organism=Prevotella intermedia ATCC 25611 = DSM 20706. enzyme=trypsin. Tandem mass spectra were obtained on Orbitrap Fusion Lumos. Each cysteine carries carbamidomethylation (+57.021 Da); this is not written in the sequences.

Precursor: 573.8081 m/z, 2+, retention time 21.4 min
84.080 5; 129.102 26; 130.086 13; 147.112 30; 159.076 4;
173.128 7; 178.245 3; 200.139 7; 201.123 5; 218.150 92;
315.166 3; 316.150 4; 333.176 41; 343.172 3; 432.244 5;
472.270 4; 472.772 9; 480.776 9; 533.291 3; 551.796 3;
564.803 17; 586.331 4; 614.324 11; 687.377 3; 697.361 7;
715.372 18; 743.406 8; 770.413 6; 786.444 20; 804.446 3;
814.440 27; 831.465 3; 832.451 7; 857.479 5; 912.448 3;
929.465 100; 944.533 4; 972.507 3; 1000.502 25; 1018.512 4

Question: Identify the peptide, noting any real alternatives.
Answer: ADRGTITVDAK
Match confidence: high, 99%

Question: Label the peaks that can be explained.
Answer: 84.080 immonium K-NH3, 129.102 y1-H2O, 130.086 y1-NH3, 147.112 y1, 159.076 a2, 200.139 y2-H2O, 201.123 y2-NH3, 218.150 y2, 315.166 y3-H2O, 316.150 y3-NH3, 333.176 y3, 343.172 b3, 432.244 y4, 480.776 y9^2, 533.291 y5, 564.803 prec-H2O^2, 586.331 a6, 614.324 b6, 687.377 a7, 697.361 b7-H2O, 715.372 b7, 786.444 a8, 804.446 y8, 814.440 b8, 912.448 b9-NH3, 929.465 b9, 972.507 a10, 1000.502 b10

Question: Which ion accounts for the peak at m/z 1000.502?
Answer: The peak at m/z 1000.502 is assigned to b10, which represents the first 10 residues (ADRGTITVDA), charge 1+.

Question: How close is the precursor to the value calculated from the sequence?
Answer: The calculated m/z is 573.8093, so the error is -2.1 ppm.

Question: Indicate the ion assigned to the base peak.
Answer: m/z 929.465 is due to b9, that is, the first 9 residues (ADRGTITVD), charge 1+.

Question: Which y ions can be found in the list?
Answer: y1, y2, y3, y4, y5, y8 and y9.